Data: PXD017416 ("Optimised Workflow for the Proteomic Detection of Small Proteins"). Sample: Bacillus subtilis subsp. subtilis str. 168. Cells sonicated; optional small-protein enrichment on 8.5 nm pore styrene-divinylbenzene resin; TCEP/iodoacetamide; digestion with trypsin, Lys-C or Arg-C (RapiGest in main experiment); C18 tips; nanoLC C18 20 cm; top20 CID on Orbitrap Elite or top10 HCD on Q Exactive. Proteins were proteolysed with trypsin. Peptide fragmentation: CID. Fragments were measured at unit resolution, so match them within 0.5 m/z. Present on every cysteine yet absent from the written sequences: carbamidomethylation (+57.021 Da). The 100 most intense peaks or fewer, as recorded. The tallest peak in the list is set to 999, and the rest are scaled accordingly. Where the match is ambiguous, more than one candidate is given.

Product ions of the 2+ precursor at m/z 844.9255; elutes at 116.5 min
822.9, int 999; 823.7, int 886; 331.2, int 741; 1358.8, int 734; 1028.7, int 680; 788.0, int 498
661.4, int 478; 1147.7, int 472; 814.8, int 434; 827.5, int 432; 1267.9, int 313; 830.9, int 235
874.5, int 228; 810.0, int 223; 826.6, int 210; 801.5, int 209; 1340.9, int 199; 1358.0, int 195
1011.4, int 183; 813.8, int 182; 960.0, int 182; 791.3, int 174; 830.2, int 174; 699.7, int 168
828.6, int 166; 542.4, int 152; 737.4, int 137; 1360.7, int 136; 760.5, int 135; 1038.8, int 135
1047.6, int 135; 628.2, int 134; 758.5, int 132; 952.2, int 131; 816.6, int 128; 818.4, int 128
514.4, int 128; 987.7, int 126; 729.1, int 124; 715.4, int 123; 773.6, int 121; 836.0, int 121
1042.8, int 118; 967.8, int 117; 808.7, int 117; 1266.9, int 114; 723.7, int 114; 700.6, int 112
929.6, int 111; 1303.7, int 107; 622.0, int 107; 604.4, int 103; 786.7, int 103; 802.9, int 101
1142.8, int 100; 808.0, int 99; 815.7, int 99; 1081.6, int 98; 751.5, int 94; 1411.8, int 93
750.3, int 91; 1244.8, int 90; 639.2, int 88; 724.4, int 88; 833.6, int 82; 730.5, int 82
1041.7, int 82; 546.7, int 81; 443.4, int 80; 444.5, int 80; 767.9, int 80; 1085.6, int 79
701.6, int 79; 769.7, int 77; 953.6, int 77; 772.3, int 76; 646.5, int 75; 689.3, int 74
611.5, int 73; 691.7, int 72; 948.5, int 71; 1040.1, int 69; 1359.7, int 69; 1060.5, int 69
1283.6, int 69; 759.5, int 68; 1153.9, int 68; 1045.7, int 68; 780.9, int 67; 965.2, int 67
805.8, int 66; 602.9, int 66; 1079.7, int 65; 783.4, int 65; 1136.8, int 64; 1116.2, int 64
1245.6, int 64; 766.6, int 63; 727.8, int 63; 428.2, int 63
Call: [Carbamyl]-ATLGGVCLNVGCIPSK (confidence 90%)
Formula: C70H121N21O23S2
Explained intensity: 32%
Order not fixed by the main ion series: T2-L3, P14-K16
Annotation:
mz,ion
331.2,y3
1358.8,b13
1028.7,b10
788.0,y15²⁺
661.4,y6
1147.7,y10
874.5,y8
542.4,b6
1360.7,y13
760.5,y7
514.4,a6
987.7,y9
836.0,p-H2O²⁺
929.6,b9
1303.7,y12
604.4,y5
443.4,b5
1085.6,b11
1359.7,b13 iso1
1245.6,b12